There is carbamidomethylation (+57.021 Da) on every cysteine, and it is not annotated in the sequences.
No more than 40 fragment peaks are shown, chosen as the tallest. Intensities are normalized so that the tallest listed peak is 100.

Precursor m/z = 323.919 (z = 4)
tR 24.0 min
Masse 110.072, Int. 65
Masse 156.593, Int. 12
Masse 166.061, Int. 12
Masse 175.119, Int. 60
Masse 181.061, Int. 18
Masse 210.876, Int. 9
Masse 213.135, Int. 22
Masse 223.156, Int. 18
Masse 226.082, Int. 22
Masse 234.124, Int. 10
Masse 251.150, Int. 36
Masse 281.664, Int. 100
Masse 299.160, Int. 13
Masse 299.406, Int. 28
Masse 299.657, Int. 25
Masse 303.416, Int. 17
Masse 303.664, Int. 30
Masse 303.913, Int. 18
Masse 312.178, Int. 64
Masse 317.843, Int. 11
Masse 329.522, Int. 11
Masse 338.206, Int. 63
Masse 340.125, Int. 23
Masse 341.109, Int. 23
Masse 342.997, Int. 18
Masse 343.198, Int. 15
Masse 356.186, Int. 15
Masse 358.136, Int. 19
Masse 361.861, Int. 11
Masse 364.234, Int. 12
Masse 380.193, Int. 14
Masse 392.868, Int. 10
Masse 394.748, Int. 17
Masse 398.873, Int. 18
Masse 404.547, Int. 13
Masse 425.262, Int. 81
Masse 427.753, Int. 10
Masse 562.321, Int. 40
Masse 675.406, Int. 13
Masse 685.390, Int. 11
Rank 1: QNDM(ox)ILHLHR, probability 0.99
Modified residues: oxidation on M4; Matched intensity: 67%; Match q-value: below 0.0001; Neutral mass: 1291.647 Da
What each peak is:
Masse 110.072, Int. 65 (imm H)
Masse 156.593, Int. 12 (y_2^2+)
Masse 166.061, Int. 12 (unassigned)
Masse 175.119, Int. 60 (y_1)
Masse 181.061, Int. 18 (unassigned)
Masse 210.876, Int. 9 (unassigned)
Masse 213.135, Int. 22 (y_3^2+)
Masse 223.156, Int. 18 (internal LH-CO)
Masse 226.082, Int. 22 (b_2-NH3)
Masse 234.124, Int. 10 (unassigned)
Masse 251.150, Int. 36 (internal LH)
Masse 281.664, Int. 100 (y_4^2+)
Masse 299.160, Int. 13 (unassigned)
Masse 299.406, Int. 28 (unassigned)
Masse 299.657, Int. 25 (unassigned)
Masse 303.416, Int. 17 (unassigned)
Masse 303.664, Int. 30 (unassigned)
Masse 303.913, Int. 18 (unassigned)
Masse 312.178, Int. 64 (y_2)
Masse 317.843, Int. 11 (unassigned)
Masse 329.522, Int. 11 (unassigned)
Masse 338.206, Int. 63 (y_5^2+)
Masse 340.125, Int. 23 (b_3-H2O)
Masse 341.109, Int. 23 (b_3-NH3)
Masse 342.997, Int. 18 (unassigned)
Masse 343.198, Int. 15 (unassigned)
Masse 356.186, Int. 15 (unassigned)
Masse 358.136, Int. 19 (b_3)
Masse 361.861, Int. 11 (unassigned)
Masse 364.234, Int. 12 (internal ILH)
Masse 380.193, Int. 14 (unassigned)
Masse 392.868, Int. 10 (unassigned)
Masse 394.748, Int. 17 (y_6^2+)
Masse 398.873, Int. 18 (unassigned)
Masse 404.547, Int. 13 (unassigned)
Masse 425.262, Int. 81 (y_3)
Masse 427.753, Int. 10 (unassigned)
Masse 562.321, Int. 40 (y_4)
Masse 675.406, Int. 13 (y_5)
Masse 685.390, Int. 11 (unassigned)

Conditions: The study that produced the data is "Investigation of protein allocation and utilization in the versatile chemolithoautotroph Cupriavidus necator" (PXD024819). The sample was sourced from Cupriavidus necator H16. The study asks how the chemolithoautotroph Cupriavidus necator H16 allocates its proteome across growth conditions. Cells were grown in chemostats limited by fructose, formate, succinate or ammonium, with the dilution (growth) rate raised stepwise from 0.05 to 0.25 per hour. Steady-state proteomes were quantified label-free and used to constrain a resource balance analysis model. Conditions of this sample: strain: H16 (DSM 428); genome: GCA_000009285.2; material: whole cells; setting: chemostat steady state; medium: minimal medium, ammonium limitation (fructose carbon source); dilution rate: 0.25 per hour. Protease for the digest: trypsin. Instrument and fragmentation method: Q Exactive HF, HCD.